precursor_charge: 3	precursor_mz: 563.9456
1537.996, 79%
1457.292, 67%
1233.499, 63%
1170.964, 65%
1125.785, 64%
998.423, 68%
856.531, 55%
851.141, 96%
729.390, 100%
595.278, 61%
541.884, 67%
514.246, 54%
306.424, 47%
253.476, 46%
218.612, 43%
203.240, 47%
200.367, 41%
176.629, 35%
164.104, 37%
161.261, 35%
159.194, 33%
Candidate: TESKVHVDMNLSSSR (0.60)
Observed mass: 1688.815 Da
Peak identities:
- 218.612: y4(2+)
- 514.246: b9(2+)

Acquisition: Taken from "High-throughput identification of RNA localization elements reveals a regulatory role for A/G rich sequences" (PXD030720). Biological source: Mus musculus. Recorded for this sample: material: RNA pull-down eluate from differentiated neuronal cell lysate; extract: desthiobiotinylated RNA affinity purification. enzyme=trypsin. Instrument of acquisition: Q Exactive HF. Fragment m/z values are singly charged equivalents where a charge could be assigned, and as recorded otherwise.